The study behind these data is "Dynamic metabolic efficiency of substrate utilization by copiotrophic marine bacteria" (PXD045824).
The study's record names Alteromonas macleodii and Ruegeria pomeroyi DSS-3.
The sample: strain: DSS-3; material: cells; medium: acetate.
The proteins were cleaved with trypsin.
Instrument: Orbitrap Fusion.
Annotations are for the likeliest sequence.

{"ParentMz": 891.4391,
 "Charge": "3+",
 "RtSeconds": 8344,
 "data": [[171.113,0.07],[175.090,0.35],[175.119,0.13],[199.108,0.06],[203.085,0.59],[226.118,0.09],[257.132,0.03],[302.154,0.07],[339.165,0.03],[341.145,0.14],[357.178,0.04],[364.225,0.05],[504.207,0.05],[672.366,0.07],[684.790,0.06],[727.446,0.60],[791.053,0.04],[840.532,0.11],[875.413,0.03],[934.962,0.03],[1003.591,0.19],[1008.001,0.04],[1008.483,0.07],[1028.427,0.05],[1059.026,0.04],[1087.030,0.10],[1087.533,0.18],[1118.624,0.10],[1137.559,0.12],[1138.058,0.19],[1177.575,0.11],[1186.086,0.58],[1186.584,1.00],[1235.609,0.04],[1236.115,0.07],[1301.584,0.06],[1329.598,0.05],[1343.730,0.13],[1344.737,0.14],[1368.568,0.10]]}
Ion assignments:
175.12 → y(1)
727.45 → y(6)
364.23 → y(6)++
840.53 → y(7)
1003.59 → y(8)
1118.62 → y(9)
1343.73 → y(11)
672.37 → y(11)++
1008.00 → y(16)++
1087.03 → y(18)++
1137.56 → y(19)++
1186.09 → y(20)++
791.05 → y(20)+++
1235.61 → y(21)++
203.09 → b(2)
302.15 → b(3)
1329.60 → b(12)
1177.58 → y(20)-NH3++
175.09 → a(2)
1301.58 → a(12)
171.11 → internal PT-CO
199.11 → internal PT
226.12 → internal PQ
341.15 → internal PQD
357.18 → internal PTGT
504.21 → internal PQDY
1087.53 → y(18)++ isotope
1138.06 → y(19)++ isotope
1186.58 → y(20)++ isotope
1236.12 → y(21)++ isotope
1344.74 → y(11) isotope
Best hit: AMVPTGTFEELMPQDYLPTQLLR with a sodium ion in place of a proton (+21.982 Da) (unlocalised) (0.90)
Protein: Na(+)-translocating NADH-quinone reductase subunit A (nqrA, Q5LLJ1); Location: 374-396; Species: Ruegeria pomeroyi; Measured neutral mass: 2671.295 Da